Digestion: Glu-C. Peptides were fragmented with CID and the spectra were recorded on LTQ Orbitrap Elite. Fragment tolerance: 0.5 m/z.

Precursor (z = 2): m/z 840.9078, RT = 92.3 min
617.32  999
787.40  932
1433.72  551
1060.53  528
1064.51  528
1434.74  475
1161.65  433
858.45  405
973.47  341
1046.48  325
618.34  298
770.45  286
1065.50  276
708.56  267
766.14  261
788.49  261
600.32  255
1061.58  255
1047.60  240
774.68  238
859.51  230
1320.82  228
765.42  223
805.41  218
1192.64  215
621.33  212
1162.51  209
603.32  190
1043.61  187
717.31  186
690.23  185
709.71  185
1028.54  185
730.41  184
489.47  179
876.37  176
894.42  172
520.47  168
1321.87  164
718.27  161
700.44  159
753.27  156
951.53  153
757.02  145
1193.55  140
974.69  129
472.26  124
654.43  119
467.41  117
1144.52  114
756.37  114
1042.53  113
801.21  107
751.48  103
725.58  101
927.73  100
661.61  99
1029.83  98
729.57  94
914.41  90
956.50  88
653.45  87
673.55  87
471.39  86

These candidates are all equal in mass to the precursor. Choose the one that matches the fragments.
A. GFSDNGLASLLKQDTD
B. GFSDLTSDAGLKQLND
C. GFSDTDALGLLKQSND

B

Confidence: 99%
Explained peaks: y5 617.32, y7 787.40, b14 1433.72, y10 1060.53, b11 1064.51, b14 isotope 1434.74, y11 1161.65, y8 858.45, y9 973.47, b11-H2O 1046.48, y5 isotope 618.34, y7-NH3 770.45, b11 isotope 1065.50, y7 isotope 788.49, y5-NH3 600.32, y10 isotope 1061.58, b11-H2O isotope 1047.60, y8 isotope 859.51, b8-H2O 805.41, b12 1192.64, b6 621.33, y11 isotope 1162.51, b6-H2O 603.32, b7-H2O 690.23, y6 730.41, b9-H2O 876.37, b9 894.42, b10 951.53, b12 isotope 1193.55, y11-NH3 1144.52, y10-H2O 1042.53, y9-NH3 956.50